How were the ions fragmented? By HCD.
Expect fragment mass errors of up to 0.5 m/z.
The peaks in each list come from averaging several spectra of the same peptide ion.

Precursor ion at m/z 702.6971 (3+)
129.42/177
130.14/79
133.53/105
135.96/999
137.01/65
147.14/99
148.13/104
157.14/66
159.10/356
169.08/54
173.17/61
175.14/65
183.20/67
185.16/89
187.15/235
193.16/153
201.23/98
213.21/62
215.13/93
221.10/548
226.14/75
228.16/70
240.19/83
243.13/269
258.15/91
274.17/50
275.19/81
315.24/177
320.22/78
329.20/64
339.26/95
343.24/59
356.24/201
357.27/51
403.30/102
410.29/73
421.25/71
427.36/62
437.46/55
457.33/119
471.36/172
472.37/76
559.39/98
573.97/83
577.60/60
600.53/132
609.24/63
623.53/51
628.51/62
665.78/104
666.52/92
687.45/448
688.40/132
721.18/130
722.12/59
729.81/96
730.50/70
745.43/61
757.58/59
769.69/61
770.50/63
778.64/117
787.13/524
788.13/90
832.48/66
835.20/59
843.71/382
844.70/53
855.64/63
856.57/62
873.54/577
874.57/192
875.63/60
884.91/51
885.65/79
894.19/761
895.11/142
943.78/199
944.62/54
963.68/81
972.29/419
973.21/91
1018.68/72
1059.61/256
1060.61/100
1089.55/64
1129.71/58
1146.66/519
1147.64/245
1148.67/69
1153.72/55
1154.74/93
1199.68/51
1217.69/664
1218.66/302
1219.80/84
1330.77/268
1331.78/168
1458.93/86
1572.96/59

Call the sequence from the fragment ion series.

Given a precursor m/z of 702.6971 and a charge of 3+, the neutral mass equals 2105.069 Da.

y series | from C-terminus | start H2O + H+ (19.018):
y1 147.14: +128.12 = K/Q
y3 315.24: +168.10 = a gap that fits A + P (order open)
y4 471.36: +156.12 = R
y6 687.45: +216.09 = a gap that fits C + L/I, or D + T, or E + S (order open)
y7 873.54: +186.09 = W
y8 1059.61: +186.07 = W
y9 1146.66: +87.05 = S
y10 1217.69: +71.03 = A
y11 1330.77: +113.08 = L/I
y12 1458.93: +128.16 = K/Q
y13 1572.96: +114.03 = N
From the final y ion to the whole peptide (MH+): 533.12 = unidentified residues

b ions read from the N-terminal end; the starting point is a proton (1.007):
b2 221.10: +220.09 = a gap that fits G + Y (order open)
b3 320.22: +99.12 = V
b4 421.25: +101.03 = T

Given the precursor mass, the b ion at 421.25 and the y ion at 1572.96 break bonds that are 112.87 apart: L/I

Combined: <gap 220.09>VTLN(K/Q)LASWW<gap 216.09>R<gap 168.10>(K/Q). These steps give only the mass of each gap. L stands for leucine or isoleucine, which have the same mass.

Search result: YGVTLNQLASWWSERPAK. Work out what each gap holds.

The gap of 220.09 is YG, calculated 220.085.
The gap of 216.09 is SE, calculated 216.075.
The gap of 168.10 is PA, calculated 168.090.
Peptide mass: 2105.069 Da (calculated).

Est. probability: 99%
Fragment ions:
- y1, 147.14
- y3, 315.24
- y4, 471.36
- y6, 687.45
- y7, 873.54
- y7++, 437.46
- y8, 1059.61
- y9, 1146.66
- y9++, 573.97
- y10, 1217.69
- y11, 1330.77
- y11++, 665.78
- y12, 1458.93
- y12++, 729.81
- y13, 1572.96
- y13++, 787.13
- y14++, 843.71
- y15++, 894.19
- y16++, 943.78
- y17++, 972.29
- b2, 221.10
- b3, 320.22
- b4, 421.25
- y1-NH3, 130.14
- y2-NH3, 201.23
- y10-H2O, 1199.68
- y12-H2O++, 721.18
- b4-H2O, 403.30
- a2, 193.16
- y5 or y10-H2O++, 600.53
- immonium Y, 135.96
- immonium W, 159.10
- y6 isotope, 688.40
- y7 isotope, 874.57
- y8 isotope, 1060.61
- y9 isotope, 1147.64
- y10 isotope, 1218.66
- y11 isotope, 1331.78